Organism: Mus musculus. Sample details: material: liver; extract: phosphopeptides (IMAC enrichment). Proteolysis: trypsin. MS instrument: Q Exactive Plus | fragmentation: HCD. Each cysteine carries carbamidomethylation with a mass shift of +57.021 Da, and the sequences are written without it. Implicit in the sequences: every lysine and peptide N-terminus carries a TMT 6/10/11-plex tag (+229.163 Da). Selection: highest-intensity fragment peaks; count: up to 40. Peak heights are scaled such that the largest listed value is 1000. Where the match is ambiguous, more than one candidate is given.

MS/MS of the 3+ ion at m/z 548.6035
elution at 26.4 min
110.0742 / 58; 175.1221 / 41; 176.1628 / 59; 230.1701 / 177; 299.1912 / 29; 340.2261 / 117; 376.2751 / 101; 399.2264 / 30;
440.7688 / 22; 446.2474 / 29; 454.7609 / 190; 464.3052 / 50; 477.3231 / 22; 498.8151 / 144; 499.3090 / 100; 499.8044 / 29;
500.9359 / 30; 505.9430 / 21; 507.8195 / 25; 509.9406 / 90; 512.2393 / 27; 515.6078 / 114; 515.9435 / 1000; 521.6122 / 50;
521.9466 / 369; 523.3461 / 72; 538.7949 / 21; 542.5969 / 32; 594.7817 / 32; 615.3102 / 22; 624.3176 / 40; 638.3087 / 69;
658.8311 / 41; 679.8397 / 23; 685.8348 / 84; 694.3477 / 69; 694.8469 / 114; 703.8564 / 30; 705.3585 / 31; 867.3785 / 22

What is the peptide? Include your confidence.
S(ph)HSDNDRFK
Conf.: 0.85
Other contenders: SHS(ph)DNDRFK, 0.15
Localization is not certain.

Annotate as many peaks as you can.
intact tag: 230.1701
y_3^2+: 340.2261
y_1: 376.2751
y_5-NH3^2+: 446.2474
y_5^2+: 454.7609
b_7-H3PO4^2+: 512.2393
precursor-H3PO4^3+: 515.9435
y_2: 523.3461
precursor-H2O^3+: 542.5969
y_8-H2O^2+: 615.3102
y_8^2+: 624.3176
b_4-H3PO4: 638.3087
b_6-H3PO4: 867.3785

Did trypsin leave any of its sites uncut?
Missed sites: 1, after R7.

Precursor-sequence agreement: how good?
The expected m/z is 548.6030, making the error +1.0 ppm.

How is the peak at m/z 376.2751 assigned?
The signal at m/z 376.2751 corresponds to y_1, namely the last residue (K), charge 1+.

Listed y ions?
y1, y2, y3, y5 and y8.